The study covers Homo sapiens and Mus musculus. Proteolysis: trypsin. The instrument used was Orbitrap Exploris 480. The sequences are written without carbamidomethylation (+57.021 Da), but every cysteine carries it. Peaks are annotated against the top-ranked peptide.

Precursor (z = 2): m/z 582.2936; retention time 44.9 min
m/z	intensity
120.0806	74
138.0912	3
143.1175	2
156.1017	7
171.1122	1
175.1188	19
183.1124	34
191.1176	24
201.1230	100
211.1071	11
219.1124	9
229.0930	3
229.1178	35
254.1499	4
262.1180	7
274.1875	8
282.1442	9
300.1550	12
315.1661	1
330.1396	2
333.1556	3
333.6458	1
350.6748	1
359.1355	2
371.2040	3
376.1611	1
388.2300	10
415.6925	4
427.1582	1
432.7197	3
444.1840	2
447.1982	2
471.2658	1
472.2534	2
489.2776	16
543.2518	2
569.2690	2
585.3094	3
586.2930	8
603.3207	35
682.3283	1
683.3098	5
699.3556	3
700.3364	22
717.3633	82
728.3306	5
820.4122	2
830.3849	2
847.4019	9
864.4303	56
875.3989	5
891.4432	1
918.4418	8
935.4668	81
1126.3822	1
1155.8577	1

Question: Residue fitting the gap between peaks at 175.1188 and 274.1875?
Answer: The match is valine (V): gap 99.0687, residue mass 99.0684.

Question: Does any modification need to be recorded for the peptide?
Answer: No modification to report.

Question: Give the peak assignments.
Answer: y1 +R = 175.1188 | y2 +V = 274.1875 | y3 +N = 388.2300 | y4 +T = 489.2776 | y5 +N = 603.3207 | y6 +N = 717.3633 | y7 +F = 864.4303 | y7^2+ = 432.7197 | y8 +A = 935.4668 | b2 +EV = 229.1178 | b3 +A = 300.1550 | y3-NH3 = 371.2040 | y4-H2O = 471.2658 | y4-NH3 = 472.2534 | y5-H2O = 585.3094 | y5-NH3 = 586.2930 | y6-H2O = 699.3556 | y6-NH3 = 700.3364 | y6-NH3^2+ = 350.6748 | y7-NH3 = 847.4019 | y8-NH3 = 918.4418 | b2-H2O = 211.1071 | b3-H2O = 282.1442 | b5-H2O = 543.2518 | a2 = 201.1230 | VA-CO internal = 143.1175 | VA internal = 171.1122 | AF-CO internal = 191.1176 | AF internal = 219.1124 | NN internal = 229.0930 | FN internal = 262.1180 | TNV internal = 315.1661 | NNT internal = 330.1396 | AFN internal = 333.1556 | FNN internal = 376.1611 | NNTN internal = 444.1840 | AFNN internal = 447.1982 | imm F = 120.0806

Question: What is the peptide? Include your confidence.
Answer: EVAFNNTNVR (99%)

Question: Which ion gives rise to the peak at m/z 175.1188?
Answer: Peak m/z 175.1188 -> y1: the last residue (R), charge 1+.